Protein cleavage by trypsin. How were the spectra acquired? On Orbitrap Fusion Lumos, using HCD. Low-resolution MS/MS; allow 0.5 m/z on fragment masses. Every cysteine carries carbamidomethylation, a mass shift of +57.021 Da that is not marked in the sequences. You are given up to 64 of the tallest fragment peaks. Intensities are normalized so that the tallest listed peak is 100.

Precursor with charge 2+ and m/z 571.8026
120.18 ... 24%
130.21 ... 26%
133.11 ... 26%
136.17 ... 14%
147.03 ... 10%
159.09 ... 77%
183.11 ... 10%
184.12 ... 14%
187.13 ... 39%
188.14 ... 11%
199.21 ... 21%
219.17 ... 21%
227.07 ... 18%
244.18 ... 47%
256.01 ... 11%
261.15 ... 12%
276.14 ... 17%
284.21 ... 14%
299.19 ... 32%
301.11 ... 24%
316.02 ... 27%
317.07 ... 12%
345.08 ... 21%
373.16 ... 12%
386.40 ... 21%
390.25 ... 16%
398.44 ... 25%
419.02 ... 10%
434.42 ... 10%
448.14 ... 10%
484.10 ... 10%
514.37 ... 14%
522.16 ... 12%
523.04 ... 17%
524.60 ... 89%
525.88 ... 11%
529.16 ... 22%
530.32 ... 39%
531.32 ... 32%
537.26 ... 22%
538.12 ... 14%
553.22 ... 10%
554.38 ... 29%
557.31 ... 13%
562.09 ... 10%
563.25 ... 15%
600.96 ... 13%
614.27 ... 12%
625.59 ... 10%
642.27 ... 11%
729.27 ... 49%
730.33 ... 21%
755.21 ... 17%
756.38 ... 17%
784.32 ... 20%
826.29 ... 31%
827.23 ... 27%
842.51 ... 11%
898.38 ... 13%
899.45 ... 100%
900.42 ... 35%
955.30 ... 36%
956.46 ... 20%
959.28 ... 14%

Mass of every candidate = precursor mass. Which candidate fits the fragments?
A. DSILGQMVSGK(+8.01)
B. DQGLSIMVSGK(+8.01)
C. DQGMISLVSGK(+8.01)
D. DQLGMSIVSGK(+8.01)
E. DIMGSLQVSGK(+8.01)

Best fit: B

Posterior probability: 0.99
Peak annotations: {"b2-NH3": 227.07, "b2": 244.18, "b3-NH3": 284.21, "y3": 299.19, "b3": 301.11, "y4": 398.44, "b5-NH3": 484.10, "y10²⁺": 514.37, "y5": 529.16, "b6": 614.27, "y6": 642.27, "y7": 729.27, "y7+i": 730.33, "y8": 842.51, "y9": 899.45, "y9+i": 900.42}